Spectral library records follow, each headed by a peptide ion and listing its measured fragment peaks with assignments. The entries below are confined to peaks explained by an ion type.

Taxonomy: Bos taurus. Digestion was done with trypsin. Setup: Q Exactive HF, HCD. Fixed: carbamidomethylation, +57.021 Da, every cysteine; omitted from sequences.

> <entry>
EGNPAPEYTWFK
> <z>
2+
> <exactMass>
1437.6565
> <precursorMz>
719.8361
peak_mz,Abund,Ion
1138.559,38,y9
1041.513,10,y8
970.468,100,y7
744.372,7,y5
677.294,6,b7-H2O
581.305,7,y4
569.783,10,y9++
485.737,27,y7++
480.261,7,y3
469.203,6,b5
452.177,12,b5-NH3
381.142,8,b4-NH3
380.159,13,b4-H2O
301.114,12,b3
283.105,36,b3-H2O
187.072,5,b2
172.071,4,internal GN
169.097,19,internal PA
169.061,11,b2-H2O
159.092,7,Imm-W
147.113,10,y1
141.102,13,internal PA-CO
$$$$
Confidence: 99%

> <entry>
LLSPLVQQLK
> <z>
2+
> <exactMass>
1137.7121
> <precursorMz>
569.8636
peak_mz,Abund,Ion
912.553,86,y8
825.519,79,y7
728.464,46,y6
615.383,48,y5
516.313,20,y4
499.292,12,y4-NH3
447.775,14,y8-H2O++
413.262,78,y7++
388.254,13,y3
314.208,22,b3
260.196,16,y2
227.175,68,b2
213.162,14,internal LV
211.144,14,internal PL
201.123,22,internal LS
199.180,100,a2
185.165,26,internal LV-CO
183.149,16,internal PL-CO
173.128,21,internal LS-CO
147.113,33,y1
$$$$
Confidence: 99%